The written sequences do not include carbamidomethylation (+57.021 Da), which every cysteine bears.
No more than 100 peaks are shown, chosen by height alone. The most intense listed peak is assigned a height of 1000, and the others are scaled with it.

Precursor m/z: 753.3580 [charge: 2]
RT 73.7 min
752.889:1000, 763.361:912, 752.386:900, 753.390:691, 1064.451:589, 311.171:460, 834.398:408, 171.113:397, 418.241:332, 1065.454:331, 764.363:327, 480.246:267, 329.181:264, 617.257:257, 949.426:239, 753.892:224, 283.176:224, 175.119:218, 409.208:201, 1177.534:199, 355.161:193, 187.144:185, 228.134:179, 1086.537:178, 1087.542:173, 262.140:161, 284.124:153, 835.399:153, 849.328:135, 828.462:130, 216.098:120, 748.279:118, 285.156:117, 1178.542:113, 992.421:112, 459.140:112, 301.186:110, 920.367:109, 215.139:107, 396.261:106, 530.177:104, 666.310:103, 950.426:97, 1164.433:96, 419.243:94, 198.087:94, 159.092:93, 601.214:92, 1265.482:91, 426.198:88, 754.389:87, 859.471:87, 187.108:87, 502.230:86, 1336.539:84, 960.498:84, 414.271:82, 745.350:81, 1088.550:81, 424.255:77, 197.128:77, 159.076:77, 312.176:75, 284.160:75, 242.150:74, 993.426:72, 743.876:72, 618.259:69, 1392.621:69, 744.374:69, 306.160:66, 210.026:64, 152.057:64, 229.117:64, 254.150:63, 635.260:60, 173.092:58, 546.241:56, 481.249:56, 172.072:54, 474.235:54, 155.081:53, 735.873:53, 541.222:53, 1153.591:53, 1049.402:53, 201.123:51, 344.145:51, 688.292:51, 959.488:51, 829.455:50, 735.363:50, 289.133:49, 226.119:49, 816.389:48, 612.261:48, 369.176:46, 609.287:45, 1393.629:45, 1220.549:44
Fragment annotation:
| m/z | ion |
|---|---|
| 262.140 | y(2) |
| 409.208 | y(3) |
| 480.246 | y(4) |
| 609.287 | y(5) |
| 666.310 | y(6) |
| 763.361 | y(7) |
| 834.398 | y(8) |
| 949.426 | y(9) |
| 1064.451 | y(10) |
| 1177.534 | y(11) |
| 1392.621 | y(14) |
| 171.113 | b(2) |
| 228.134 | b(3) |
| 329.181 | b(4) |
| 745.350 | y(7)-H2O |
| 816.389 | y(8)-H2O |
| 311.171 | b(4)-H2O |
| 424.255 | b(5)-H2O |
| 301.186 | a(4) |
| 155.081 | int. PG |
| 159.076 | int. GT |
| 187.144 | int. TI-CO |
| 197.128 | int. TI-H2O |
| 198.087 | int. GGT-H2O |
| 201.123 | int. ID-CO |
| 215.139 | int. TI |
| 216.098 | int. GGT |
| 226.119 | int. APG |
| 229.117 | int. ID |
| 284.124 | int. DAP |
| 344.145 | int. IDD |
| 355.161 | int. APGE |
| 502.230 | int. PGEAF |
| 617.257 | int. PGEAFD |
| 312.176 | b(4)-H2O iso1 |
| 481.249 | y(4) iso1 |
| 618.259 | int. PGEAFD iso1 |
| 764.363 | y(7) iso1 |
| 835.399 | y(8) iso1 |
| 950.426 | y(9) iso1 |
| 1065.454 | y(10) iso1 |
| 1178.542 | y(11) iso1 |
| 1393.629 | y(14) iso1 |
Likeliest peptide: LGGTIDDAPGEAFDK (0.99)
Molecular formula: C65H100N16O25 | Calculated mass: 1504.7046 Da | Mass error: -2.1 ppm | Backbone bonds with an ion: 13 of 14 | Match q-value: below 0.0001 | Taxon: Ruegeria pomeroyi | Residues the ladder does not order: D14-K15

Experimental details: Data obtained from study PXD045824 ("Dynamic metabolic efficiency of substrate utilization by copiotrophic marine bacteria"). The study covers Alteromonas macleodii and Ruegeria pomeroyi DSS-3. Experimental condition: strain: DSS-3; material: cells; medium: glucose + acetate. Proteolysis: trypsin. The peptides were measured on Orbitrap Fusion.